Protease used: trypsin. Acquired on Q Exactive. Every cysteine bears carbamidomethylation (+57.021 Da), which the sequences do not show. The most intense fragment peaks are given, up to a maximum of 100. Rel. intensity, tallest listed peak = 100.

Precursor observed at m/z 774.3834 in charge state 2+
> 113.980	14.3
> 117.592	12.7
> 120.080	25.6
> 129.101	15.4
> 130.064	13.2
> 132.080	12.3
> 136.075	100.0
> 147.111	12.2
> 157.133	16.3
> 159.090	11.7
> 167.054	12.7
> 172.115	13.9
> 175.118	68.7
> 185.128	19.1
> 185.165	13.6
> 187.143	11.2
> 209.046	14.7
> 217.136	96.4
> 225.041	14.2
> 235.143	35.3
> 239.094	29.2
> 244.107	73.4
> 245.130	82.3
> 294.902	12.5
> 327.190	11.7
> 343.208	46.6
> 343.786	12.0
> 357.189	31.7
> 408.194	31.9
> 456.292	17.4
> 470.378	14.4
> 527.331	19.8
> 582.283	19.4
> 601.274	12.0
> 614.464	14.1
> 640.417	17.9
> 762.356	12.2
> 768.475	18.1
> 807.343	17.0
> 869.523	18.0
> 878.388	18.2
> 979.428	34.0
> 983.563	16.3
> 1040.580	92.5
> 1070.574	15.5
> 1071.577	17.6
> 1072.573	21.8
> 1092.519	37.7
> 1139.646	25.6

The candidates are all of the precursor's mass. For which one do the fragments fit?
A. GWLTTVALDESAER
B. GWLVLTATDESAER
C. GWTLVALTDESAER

Option B. Count of matched b and y ions: 3 for A, 7 for B and 3 for C.

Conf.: very high
Matched peaks: b2 at 244.107, y1 at 175.118, y10 at 1092.519, y9 at 979.428, b3 at 357.189, y8 at 878.388, y7 at 807.343, immonium W at 159.090
Likely co-fragmented peptide: MLYVGNTQIALPAR [z=2] - b2 at 245.130, y3 at 343.208, b3 at 408.194, y4 at 456.292, y5 at 527.331, y9 at 983.563, y10 at 1040.580, y11 at 1139.646